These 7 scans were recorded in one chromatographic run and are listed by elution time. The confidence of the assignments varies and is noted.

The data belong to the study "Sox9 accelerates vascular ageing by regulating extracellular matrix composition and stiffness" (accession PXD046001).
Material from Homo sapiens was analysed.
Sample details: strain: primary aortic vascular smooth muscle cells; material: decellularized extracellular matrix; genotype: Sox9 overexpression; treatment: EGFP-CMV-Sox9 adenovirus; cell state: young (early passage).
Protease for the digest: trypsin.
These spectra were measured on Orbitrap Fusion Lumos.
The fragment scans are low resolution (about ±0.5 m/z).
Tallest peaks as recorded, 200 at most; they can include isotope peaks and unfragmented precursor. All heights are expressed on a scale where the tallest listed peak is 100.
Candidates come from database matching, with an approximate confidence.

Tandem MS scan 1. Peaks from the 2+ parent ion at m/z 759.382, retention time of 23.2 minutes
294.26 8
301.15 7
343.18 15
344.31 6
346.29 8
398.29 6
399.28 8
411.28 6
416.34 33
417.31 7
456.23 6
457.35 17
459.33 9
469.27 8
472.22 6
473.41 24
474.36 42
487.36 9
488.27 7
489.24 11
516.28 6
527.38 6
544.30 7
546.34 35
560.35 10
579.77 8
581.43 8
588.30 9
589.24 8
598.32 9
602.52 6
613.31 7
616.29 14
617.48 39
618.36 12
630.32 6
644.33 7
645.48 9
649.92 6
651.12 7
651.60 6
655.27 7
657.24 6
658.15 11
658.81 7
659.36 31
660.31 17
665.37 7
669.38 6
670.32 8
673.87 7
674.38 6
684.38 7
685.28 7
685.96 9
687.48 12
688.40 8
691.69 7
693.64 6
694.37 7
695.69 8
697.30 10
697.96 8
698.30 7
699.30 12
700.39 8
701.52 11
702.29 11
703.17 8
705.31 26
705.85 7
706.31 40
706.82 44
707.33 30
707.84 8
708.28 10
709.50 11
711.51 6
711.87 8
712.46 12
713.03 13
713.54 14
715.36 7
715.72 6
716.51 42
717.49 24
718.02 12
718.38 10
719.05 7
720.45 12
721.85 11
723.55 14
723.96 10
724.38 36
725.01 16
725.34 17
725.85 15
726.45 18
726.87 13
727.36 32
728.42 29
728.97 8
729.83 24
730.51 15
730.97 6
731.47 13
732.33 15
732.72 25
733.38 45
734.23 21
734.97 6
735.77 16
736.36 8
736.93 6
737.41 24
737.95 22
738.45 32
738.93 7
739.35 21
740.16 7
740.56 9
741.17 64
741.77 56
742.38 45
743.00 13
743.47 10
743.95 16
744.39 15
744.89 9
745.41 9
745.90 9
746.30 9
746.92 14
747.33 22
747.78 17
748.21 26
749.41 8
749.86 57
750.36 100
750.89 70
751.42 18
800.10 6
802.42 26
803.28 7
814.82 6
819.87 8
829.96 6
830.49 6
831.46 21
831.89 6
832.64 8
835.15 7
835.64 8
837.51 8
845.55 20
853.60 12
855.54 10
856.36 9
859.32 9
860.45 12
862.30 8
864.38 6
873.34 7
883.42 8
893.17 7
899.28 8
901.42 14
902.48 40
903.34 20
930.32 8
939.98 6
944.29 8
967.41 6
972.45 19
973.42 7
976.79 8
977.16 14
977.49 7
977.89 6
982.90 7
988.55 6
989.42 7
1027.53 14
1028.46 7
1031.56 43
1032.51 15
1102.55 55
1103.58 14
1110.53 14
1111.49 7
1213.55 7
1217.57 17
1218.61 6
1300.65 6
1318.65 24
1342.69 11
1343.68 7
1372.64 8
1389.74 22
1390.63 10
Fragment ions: no ion series assigned
Candidate: unidentified

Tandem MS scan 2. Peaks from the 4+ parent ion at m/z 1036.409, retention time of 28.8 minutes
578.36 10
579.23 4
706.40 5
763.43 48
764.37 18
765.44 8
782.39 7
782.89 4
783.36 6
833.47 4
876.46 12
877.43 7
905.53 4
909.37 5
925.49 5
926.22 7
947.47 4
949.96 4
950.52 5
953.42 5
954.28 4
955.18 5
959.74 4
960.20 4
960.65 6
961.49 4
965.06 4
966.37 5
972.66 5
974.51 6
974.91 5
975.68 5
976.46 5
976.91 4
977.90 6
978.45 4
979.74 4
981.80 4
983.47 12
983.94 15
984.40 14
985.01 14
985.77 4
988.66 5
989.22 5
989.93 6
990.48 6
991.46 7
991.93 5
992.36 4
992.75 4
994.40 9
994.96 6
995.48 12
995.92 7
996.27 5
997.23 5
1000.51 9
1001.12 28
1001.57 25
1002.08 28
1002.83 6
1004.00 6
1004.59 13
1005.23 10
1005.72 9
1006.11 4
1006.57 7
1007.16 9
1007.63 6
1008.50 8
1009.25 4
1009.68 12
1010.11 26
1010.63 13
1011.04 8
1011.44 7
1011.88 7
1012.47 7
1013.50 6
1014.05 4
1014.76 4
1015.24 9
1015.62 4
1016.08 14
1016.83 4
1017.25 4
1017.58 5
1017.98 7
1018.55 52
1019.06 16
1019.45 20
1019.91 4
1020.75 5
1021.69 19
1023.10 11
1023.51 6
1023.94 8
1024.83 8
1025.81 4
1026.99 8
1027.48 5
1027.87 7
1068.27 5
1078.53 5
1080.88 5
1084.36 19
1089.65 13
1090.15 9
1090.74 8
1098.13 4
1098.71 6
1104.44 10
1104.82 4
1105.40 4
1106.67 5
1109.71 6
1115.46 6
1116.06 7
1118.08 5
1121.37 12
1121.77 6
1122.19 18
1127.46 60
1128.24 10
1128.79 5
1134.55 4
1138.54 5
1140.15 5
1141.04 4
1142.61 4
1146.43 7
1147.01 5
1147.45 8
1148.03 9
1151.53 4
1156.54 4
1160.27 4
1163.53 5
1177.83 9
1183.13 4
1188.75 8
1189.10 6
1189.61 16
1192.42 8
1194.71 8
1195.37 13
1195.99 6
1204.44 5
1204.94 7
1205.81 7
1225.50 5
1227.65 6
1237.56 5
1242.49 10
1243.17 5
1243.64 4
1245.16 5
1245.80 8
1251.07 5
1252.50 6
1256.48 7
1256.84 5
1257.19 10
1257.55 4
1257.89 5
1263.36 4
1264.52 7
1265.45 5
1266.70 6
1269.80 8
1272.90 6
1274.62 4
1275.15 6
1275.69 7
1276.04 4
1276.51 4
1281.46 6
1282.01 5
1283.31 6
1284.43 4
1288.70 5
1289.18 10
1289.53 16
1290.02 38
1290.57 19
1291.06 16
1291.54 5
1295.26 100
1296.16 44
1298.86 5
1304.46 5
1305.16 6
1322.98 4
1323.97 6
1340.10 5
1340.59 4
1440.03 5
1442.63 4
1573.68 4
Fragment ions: y5 (578.36), y6 (706.40), y7 (763.43), y8 (876.46), y9 (990.48), y10 (1104.44), y11 (1264.52), y23++ (1289.53), y34+++ (1295.26), b29+++ (1127.46), b10-NH3 or b32+++ (1242.49), y5 M+1 (579.23), y7 M+1 (764.37), y8 M+1 (877.43), y11 M+1 (1265.45)
Candidate: C(+57.02)VDGQC(+57.02)IC(+57.02)HEGFTGLDC(+57.02)GQHSC(+57.02)PSDC(+57.02)NNLGQC(+57.02)VSGR at M+1 [tentative, 60%] or C(+57.02)VDGQ(+0.98)C(+57.02)IC(+57.02)HEGFTGLDC(+57.02)GQHSC(+57.02)PSDC(+57.02)NNLGQC(+57.02)VSGR [doubtful, 10%] or C(+57.02)VDGQC(+57.02)IC(+57.02)HEGFTGLDC(+57.02)GQ(+0.98)HSC(+57.02)PSDC(+57.02)NNLGQC(+57.02)VSGR [doubtful, 5%]

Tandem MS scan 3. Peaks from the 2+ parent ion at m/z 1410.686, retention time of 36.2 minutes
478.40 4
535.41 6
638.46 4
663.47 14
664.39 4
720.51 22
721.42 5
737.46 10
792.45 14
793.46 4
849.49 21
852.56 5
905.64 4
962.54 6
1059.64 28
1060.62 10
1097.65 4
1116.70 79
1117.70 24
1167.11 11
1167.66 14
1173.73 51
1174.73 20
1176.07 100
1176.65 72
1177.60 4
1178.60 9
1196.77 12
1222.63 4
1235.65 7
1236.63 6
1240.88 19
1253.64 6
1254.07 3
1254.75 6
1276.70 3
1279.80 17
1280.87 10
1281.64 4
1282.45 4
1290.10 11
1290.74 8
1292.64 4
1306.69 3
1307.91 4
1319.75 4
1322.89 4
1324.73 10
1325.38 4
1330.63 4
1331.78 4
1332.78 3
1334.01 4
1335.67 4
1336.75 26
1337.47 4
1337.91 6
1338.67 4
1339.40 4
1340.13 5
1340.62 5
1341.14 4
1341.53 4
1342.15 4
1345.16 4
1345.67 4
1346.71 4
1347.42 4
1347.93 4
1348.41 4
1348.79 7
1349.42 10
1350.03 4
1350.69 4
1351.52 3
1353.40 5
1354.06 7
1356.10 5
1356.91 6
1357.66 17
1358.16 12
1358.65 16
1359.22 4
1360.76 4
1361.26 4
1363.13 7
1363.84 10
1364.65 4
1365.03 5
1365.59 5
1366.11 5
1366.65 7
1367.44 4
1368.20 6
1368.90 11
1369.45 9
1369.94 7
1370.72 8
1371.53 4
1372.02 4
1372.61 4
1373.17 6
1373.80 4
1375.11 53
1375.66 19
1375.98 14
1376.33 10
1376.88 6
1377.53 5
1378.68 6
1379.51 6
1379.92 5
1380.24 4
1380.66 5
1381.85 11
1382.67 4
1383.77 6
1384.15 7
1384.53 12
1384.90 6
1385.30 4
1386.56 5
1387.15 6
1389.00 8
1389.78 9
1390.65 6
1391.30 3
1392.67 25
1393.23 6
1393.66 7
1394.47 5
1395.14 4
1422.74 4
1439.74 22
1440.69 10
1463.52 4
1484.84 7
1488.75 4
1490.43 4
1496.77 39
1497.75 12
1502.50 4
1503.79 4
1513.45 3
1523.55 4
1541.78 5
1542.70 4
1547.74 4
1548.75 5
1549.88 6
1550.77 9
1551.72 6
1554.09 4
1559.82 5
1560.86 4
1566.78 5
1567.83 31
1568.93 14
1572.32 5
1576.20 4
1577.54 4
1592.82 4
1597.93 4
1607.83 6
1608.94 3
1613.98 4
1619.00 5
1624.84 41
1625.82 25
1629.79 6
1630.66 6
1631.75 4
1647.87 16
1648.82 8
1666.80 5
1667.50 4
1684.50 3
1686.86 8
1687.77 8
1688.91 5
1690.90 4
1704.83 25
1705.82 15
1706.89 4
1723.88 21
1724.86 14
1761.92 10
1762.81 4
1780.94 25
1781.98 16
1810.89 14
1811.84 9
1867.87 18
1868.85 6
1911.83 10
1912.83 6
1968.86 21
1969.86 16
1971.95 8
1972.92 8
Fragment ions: y4 (478.40), y6 (663.47), y7 (849.49), y8 (962.54), y10 (1116.70), y11 (1173.73), y12 (1336.75), y13 (1496.77), y14 (1624.84), y15 (1723.88), y16 (1780.94), y17 (1867.87), y18 (1968.86), y22++ (1176.07), y23++ (1240.88), y24++ (1290.10), b6 (638.46), b7 (737.46), b8 (852.56), b11 (1097.65), b12 (1196.77), b13 (1324.73), b14 (1484.84), b15 (1647.87), b16 (1704.83), b19 (1971.95), y12-NH3 (1319.75), y14-NH3 (1607.83), b7-NH3 (720.51), b12-H2O (1178.60), b13-H2O (1306.69), b15-H2O (1629.79), b16-H2O (1686.86), y6 M+1 (664.39), b7-NH3 M+1 (721.42), y10 M+1 (1117.70), y11 M+1 (1174.73), y13 M+1 (1497.75), y14-NH3 M+1 (1608.94), y14 M+1 (1625.82), b15-H2O M+1 (1630.66), b15 M+1 (1648.82), b16-H2O M+1 (1687.77), b16 M+1 (1705.82), y15 M+1 (1724.86), y16 M+1 (1781.98), y17 M+1 (1868.85), y18 M+1 (1969.86), b19 M+1 (1972.92)
Candidate: LQVEPAVDTSGVQC(+57.02)YGPGIE(+57.02)GQGVFR [tentative, 60%]

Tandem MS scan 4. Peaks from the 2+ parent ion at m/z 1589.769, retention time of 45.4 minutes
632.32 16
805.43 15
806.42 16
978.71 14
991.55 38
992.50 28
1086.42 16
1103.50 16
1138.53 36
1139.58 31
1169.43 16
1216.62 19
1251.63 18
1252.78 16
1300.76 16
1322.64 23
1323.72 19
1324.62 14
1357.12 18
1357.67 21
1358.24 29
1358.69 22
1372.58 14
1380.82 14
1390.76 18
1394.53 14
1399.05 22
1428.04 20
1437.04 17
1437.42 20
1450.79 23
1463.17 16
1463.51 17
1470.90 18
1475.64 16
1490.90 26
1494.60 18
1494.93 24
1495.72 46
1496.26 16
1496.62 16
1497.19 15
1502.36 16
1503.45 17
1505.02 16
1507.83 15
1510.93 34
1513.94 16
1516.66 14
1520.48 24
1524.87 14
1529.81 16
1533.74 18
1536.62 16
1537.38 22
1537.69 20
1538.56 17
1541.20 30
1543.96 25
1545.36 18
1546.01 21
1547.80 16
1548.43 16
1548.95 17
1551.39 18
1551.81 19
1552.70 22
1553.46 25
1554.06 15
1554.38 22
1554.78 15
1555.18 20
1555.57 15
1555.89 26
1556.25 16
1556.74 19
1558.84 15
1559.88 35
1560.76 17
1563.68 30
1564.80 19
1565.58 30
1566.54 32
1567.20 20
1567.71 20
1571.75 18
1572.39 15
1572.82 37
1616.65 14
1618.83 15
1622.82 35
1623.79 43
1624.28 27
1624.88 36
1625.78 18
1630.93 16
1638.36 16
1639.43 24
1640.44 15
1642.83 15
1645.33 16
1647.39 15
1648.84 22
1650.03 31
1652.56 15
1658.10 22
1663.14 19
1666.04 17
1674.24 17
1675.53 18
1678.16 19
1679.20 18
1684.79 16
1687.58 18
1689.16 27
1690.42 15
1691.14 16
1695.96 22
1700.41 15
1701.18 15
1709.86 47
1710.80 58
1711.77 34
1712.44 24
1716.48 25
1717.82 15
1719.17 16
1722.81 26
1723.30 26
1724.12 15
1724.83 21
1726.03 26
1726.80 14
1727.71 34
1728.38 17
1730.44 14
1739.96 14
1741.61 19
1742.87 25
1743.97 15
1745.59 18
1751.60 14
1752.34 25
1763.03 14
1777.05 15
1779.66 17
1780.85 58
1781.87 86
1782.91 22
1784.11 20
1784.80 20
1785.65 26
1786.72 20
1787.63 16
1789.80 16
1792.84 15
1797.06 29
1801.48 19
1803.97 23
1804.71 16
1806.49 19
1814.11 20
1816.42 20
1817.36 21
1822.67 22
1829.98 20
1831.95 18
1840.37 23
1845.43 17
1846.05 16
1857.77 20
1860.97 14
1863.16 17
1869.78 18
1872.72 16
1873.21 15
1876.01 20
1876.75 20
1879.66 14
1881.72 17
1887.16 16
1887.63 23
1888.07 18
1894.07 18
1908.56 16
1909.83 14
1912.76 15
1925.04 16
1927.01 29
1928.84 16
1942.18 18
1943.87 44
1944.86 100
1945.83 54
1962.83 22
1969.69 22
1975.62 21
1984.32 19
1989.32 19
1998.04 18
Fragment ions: y7 (805.43), y9 (991.55), y10 (1138.53), y11 (1251.63), y12 (1322.64), y15 (1565.58), y16 (1622.82), y17 (1709.86), y18 (1780.85), y19 (1943.87), b15 (1555.89), b20 (1927.01), b6-H2O (632.32), b12-H2O (1216.62), b14-H2O (1450.79), y9 M+1 (992.50), y10 M+1 (1139.58), y11 M+1 (1252.78), y12 M+1 (1323.72), y15 M+1 (1566.54), y16 M+1 (1623.79), y17 M+1 (1710.80)
Candidate: EGTQYALSVTALYASGAGDALFGEGTTLEER at M+1 [fairly confident, 90%]
Elemental formula: C138H213N35O51; Backbone bonds with an ion: 10 of 30; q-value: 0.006

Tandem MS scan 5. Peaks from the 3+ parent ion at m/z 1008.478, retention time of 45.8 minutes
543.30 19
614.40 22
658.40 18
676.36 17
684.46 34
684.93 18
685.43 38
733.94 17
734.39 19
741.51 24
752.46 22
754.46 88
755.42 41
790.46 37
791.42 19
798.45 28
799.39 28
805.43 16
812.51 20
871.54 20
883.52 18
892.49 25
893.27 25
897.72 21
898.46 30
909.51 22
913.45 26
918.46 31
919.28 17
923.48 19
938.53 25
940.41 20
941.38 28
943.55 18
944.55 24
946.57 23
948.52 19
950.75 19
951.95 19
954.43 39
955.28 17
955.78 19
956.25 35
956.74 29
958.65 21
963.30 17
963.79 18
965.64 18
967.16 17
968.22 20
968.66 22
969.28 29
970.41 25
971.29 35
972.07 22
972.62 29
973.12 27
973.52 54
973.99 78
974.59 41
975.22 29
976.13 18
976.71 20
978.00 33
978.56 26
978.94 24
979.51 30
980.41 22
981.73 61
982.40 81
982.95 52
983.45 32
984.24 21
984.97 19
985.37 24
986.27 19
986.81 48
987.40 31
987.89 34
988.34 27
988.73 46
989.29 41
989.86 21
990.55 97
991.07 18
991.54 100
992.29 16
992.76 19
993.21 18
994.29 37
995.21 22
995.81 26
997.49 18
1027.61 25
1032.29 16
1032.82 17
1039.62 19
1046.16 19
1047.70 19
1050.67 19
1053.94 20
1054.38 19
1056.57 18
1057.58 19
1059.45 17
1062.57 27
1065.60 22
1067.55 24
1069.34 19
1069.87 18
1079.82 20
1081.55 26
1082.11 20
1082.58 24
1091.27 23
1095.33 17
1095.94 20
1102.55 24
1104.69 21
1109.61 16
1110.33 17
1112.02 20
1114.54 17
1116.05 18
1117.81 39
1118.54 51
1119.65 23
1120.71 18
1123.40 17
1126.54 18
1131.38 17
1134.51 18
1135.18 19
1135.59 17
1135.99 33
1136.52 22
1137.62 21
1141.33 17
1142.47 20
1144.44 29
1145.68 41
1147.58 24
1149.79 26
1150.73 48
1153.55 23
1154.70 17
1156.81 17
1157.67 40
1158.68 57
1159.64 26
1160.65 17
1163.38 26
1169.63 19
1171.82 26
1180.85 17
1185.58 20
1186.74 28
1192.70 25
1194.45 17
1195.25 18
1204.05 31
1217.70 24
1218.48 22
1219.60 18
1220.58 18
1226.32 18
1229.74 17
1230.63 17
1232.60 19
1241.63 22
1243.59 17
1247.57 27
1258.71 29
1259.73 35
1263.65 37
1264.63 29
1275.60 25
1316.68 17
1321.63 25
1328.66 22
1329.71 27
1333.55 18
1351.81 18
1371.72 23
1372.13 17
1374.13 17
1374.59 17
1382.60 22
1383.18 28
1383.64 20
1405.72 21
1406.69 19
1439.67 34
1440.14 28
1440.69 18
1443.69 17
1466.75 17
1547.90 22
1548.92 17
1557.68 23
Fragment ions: y6 (676.36), y7 (790.46), y8 (918.46), y9 (1081.55), y10 (1241.63), y11 (1328.66), y12 (1443.69), y13 (1557.68), y17++ (984.97), y20++ (1135.99), b6 (754.46), b12++ (684.46), b13 (1466.75), b19++ (1117.81), b6 M+1 (755.42), y7 M+1 (791.42), y8 M+1 (919.28)
Candidate: (+57.02)-HFADLLPGFLQAVNDSC(+57.02)YQNDDSVLK [doubtful, 20%] or H(+57.02)FADLLPGFLQAVNDSC(+57.02)YQNDDSVLK [doubtful, 10%] or HFAD(+57.02)LLPGFLQAVNDSC(+57.02)YQNDDSVLK [doubtful, 10%]
Too few site-determining ions to place the modification firmly.

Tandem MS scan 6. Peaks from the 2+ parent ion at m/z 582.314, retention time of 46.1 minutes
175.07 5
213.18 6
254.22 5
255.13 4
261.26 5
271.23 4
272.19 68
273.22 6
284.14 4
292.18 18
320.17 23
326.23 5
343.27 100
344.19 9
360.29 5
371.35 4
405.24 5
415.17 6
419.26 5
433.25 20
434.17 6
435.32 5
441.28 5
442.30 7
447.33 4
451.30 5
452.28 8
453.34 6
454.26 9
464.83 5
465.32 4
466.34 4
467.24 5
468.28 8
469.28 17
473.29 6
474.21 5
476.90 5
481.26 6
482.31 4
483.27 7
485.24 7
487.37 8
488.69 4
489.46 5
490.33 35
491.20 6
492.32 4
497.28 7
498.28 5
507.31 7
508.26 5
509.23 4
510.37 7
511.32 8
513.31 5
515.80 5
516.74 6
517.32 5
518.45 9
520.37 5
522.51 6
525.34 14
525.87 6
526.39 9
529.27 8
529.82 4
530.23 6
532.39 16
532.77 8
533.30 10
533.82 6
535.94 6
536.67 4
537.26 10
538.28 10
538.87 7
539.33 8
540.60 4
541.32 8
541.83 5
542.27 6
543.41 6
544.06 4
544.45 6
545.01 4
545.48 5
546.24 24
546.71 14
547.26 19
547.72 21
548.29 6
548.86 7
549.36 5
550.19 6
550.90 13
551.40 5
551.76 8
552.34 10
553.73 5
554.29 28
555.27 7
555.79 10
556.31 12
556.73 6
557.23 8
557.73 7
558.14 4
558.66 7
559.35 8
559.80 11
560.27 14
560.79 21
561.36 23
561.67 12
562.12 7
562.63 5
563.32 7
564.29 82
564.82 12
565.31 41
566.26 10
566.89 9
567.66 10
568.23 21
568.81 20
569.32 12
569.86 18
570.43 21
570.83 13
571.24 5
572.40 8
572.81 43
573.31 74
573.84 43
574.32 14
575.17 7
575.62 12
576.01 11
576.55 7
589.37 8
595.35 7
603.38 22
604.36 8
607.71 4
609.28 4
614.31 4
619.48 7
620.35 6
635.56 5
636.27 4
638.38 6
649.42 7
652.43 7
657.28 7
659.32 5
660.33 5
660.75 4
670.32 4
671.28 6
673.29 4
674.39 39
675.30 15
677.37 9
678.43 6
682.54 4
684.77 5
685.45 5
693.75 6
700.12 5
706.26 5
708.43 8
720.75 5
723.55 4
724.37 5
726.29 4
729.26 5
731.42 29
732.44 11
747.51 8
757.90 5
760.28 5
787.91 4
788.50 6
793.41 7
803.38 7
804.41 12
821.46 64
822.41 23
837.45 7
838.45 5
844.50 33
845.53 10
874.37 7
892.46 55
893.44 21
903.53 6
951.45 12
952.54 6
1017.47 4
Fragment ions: y1 (175.07), y2 (272.19), y3 (343.27), y4 (490.33), y5 (603.38), y6 (731.42), y7 (844.50), b2 (320.17), b3 (433.25), b4 (561.36), b5 (674.39), b6 (821.46), b7 (892.46), b6-NH3 (804.41), a2 (292.18), a3 (405.24), precursor-H2O++ (573.31), b3 M+1 (434.17), y4 M+1 (491.20), y5 M+1 (604.36), b5 M+1 (675.30), y6 M+1 (732.44), b6 M+1 (822.41), y7 M+1 (845.53), b7 M+1 (893.44)
Candidate: (+57.02)-DFLQLFAPR [leaning, 65%] or D(+57.02)FLQLFAPR [doubtful, 10%]
Too few site-determining ions to place the modification firmly.

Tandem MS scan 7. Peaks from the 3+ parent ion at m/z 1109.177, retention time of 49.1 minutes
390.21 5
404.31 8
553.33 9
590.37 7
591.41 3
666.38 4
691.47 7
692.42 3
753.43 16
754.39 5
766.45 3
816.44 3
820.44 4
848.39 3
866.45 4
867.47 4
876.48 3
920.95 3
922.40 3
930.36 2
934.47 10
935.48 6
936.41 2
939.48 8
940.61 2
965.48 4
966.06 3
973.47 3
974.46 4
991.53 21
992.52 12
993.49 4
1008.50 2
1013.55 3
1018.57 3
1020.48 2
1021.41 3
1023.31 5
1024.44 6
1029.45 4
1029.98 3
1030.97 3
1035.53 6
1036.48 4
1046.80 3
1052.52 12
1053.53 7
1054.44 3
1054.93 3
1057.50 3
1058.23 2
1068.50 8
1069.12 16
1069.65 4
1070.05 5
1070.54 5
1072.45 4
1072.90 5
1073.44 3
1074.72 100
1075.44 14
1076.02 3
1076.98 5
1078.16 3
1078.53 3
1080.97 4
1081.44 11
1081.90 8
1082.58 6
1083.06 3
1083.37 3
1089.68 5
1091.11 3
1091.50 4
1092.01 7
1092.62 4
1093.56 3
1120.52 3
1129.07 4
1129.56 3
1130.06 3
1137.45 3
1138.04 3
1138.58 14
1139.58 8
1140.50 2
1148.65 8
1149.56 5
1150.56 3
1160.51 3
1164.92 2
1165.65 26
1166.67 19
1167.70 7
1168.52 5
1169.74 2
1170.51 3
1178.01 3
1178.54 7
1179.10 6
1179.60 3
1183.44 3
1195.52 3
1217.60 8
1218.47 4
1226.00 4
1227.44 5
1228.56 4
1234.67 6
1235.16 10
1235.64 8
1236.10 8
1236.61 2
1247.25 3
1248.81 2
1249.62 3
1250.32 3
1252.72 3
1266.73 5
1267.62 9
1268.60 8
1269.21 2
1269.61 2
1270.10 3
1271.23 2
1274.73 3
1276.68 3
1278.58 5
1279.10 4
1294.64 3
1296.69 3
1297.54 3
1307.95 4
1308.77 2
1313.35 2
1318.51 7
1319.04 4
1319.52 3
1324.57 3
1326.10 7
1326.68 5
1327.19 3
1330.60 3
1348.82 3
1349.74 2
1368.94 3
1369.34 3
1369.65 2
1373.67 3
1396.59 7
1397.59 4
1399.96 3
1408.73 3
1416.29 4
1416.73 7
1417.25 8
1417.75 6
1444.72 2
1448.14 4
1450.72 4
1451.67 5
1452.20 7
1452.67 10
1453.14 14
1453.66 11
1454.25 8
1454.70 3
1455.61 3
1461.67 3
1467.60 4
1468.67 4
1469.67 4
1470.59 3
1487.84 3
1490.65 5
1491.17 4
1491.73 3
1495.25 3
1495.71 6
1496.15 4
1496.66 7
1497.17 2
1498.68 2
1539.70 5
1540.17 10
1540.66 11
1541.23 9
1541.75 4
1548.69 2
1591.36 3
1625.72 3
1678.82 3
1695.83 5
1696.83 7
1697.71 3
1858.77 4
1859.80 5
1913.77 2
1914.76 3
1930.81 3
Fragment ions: y4 (404.31), y5 (590.37), y6 (691.47), y7 (820.44), y8 (934.47), y9 (991.53), y10 (1138.58), y11 (1267.62), y12 (1396.59), y19++ (1081.44), y26++ (1540.66), b8 (939.48), b9 (1052.52), b10 (1165.65), b11 (1266.73), b13 (1495.71), b15 (1695.83), b27++ (1540.17), b25-H2O++ (1452.67), y5 M+1 (591.41), y6 M+1 (692.42), y8 M+1 (935.48), b8 M+1 (940.61), y9 M+1 (992.52), b9 M+1 (1053.53), y10 M+1 (1139.58), b10 M+1 (1166.67), y11 M+1 (1268.60), y12 M+1 (1397.59)
Candidate: SGTIFD(+57.02)NFLITNDEAYAEEFGNETWGVTK [doubtful, 35%] or (+57.02)-SGTIFDNFLITNDEAYAEEFGNETWGVTK [doubtful, 35%]
Too few site-determining ions to place the modification firmly.